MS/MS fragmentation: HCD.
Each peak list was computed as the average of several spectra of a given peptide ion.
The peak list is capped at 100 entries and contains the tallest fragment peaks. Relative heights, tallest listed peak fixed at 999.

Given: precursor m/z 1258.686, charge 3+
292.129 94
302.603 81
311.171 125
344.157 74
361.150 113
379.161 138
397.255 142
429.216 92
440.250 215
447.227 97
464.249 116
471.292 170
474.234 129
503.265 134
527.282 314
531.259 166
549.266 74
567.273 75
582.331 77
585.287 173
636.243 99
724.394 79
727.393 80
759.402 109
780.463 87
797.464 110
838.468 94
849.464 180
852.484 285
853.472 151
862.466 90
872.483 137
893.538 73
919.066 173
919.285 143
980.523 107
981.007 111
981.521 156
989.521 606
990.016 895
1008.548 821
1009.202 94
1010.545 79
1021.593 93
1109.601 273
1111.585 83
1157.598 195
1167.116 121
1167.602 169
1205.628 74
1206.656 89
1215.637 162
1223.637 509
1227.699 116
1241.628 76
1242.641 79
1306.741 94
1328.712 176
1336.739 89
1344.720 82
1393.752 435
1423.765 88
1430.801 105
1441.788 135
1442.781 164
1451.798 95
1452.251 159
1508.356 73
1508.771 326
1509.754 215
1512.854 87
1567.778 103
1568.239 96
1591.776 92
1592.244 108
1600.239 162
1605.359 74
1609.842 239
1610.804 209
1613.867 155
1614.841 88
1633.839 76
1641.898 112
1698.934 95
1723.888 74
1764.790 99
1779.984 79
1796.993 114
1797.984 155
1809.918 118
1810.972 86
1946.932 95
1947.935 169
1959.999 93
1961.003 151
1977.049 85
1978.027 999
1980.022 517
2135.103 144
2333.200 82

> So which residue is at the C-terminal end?
K (lysine).

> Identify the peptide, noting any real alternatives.
YAGSLGPLLSQQLIAKGVPASLTN(+0.98)GINTPDSQIAHLK (0.99)

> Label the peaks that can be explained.
- y19, 1978.027
- y19^2+ isotope, 990.016
- y9, 1008.548
- y19^2+, 989.521
- y11, 1223.637
- y13, 1393.752
- y14, 1508.771
- y10, 1109.601
- y15, 1609.842
- y14 isotope, 1509.754
- b17^2+, 849.464
- b13, 1328.712
- int(PASLTN(+0.98)), 585.287
- y23^2+ isotope, 1167.602
- b6-H2O, 531.259
- y28-H2O^2+, 1442.781
- b12, 1215.637
- y19-NH3^2+ isotope, 981.521
- b18 isotope, 1797.984
- y19-NH3, 1961.003
- y16-NH3^2+, 853.472
- y3, 397.255
- b4, 379.161
- b9, 872.483
- b14, 1441.788
- b5-H2O, 474.234
- y23^2+, 1167.116
- y17, 1809.918
- b18, 1796.993
- b4-H2O, 361.150
- y32^2+, 1641.898
- y19-NH3^2+, 981.007
- b8, 759.402
- y19-H2O^2+, 980.523
- y28^2+, 1451.798
- b3, 292.129
- y19-H2O, 1959.999
- y15-H2O, 1591.776
- y12, 1336.739
- y11-NH3, 1206.656
- b14-H2O, 1423.765
- b15, 1512.854
- y23, 2333.200
- b18-NH3, 1779.984
- y11-H2O, 1205.628
- int(SQQ), 344.157
- b6, 549.266
- y29^2+, 1508.356

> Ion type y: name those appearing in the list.
y3, y9, y10, y11, y12, y13, y14, y15, y17, y19, y23, y28, y29 and y32.

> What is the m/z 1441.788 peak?
The peak at m/z 1441.788 is assigned to b14, which represents the first 14 residues (YAGSLGPLLSQQLI), charge 1+.

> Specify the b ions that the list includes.
b3, b4, b6, b8, b9, b12, b13, b14, b15, b17 and b18.

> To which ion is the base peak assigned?
That peak, m/z 1978.027, is y19: the last 19 residues (PASLTNGINTPDSQIAHLK), charge 1+.